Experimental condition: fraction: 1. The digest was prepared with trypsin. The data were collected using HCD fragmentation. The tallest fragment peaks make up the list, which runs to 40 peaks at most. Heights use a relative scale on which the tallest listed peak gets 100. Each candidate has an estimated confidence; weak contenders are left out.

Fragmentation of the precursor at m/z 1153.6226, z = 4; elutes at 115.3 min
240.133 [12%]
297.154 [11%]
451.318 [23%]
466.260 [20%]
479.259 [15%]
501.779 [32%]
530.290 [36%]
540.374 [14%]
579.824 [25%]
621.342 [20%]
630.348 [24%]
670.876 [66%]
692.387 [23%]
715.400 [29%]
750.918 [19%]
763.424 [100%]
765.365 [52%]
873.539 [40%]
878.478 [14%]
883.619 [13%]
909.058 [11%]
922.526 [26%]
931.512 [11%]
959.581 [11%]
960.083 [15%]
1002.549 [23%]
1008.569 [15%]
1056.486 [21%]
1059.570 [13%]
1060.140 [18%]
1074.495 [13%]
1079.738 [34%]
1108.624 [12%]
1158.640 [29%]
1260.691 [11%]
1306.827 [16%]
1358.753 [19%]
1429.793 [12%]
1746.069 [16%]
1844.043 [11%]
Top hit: (tmtpro)-SATQAPAAGVTVAAATTSTM(ox)STVTVTAPATAVTGS(ph)PVK(tmtpro)K(tmtpro)
Reliability: 0.75
Other contenders: (tmtpro)-SATQAPAAGVTVAAATTSTM(ox)STVTVTAPATAVT(ph)GSPVK(tmtpro)K(tmtpro) (prob. 0.10)
Same sequence; the site is what is uncertain.
Neutral mass: 4610.461 Da
Peak labels for the first candidate: 240.133 (internal APA), 297.154 (internal QAP), 451.318 (y(1)), 540.374 (y(4)(2+)), 692.387 (b(4)), 763.424 (b(5)), 873.539 (y(12)-H3PO4(2+)), 883.619 (y(2)), 909.058 (y(13)-H3PO4(2+)), 922.526 (y(12)(2+)), 931.512 (b(7)), 959.581 (y(14)-H3PO4(2+)), 960.083 (y(14)-H3PO4(2+) iso1), 1002.549 (b(8)), 1008.569 (y(14)(2+)), 1059.570 (b(9)), 1079.738 (y(4)), 1108.624 (y(16)(2+)), 1158.640 (b(10)), 1306.827 (y(7)-H3PO4), 1358.753 (b(12)), 1429.793 (b(13)), 1746.069 (y(12)-H3PO4), 1844.043 (y(12))